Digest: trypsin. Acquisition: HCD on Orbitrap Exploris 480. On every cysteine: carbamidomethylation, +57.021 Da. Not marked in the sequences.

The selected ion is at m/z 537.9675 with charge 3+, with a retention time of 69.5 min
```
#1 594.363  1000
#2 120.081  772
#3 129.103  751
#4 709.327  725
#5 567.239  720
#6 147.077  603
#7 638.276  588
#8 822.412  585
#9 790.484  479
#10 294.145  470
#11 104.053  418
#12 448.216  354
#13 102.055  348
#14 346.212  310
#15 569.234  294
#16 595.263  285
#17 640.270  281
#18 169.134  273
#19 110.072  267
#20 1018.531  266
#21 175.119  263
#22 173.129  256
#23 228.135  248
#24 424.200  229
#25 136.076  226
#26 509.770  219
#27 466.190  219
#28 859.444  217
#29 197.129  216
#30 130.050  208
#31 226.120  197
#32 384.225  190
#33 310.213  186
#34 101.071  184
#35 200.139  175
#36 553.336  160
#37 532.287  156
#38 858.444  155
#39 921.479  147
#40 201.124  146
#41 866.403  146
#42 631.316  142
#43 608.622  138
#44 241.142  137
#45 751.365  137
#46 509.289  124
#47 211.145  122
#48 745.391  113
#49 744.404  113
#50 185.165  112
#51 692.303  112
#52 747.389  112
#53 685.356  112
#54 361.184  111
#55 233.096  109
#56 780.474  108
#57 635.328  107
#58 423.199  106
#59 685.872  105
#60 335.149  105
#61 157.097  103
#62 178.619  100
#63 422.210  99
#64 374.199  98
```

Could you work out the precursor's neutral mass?
The value is 1610.881 Da, the product of (m/z − 1.00728) and 3.

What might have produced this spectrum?
1. KASPPLPVLNFSGER (confident)

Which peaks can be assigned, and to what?
102.055: imm E; 120.081: imm F; 175.119: y(1); 200.139: b(2); 241.142: b(5)^2; 310.213: int(LPV); 346.212: b(7)^2; 361.184: y(3); 384.225: b(4); 448.216: y(4); 509.770: y(9)^2; 532.287: prec-NH3^3; 594.363: b(6); 692.303: y(6)-NH3; 709.327: y(6); 790.484: b(8); 822.412: y(7); 921.479: y(8); 1018.531: y(9)

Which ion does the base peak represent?
At m/z 594.363: b(6), corresponding to the first 6 residues (KASPPL), charge 1+.

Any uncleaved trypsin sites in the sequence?
The peptide has 1, after K1.

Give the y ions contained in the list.
y1, y3, y4, y6, y7, y8 and y9.

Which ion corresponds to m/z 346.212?
Identity of m/z 346.212: b(7)^2 - the first 7 residues (KASPPLP), charge 2+.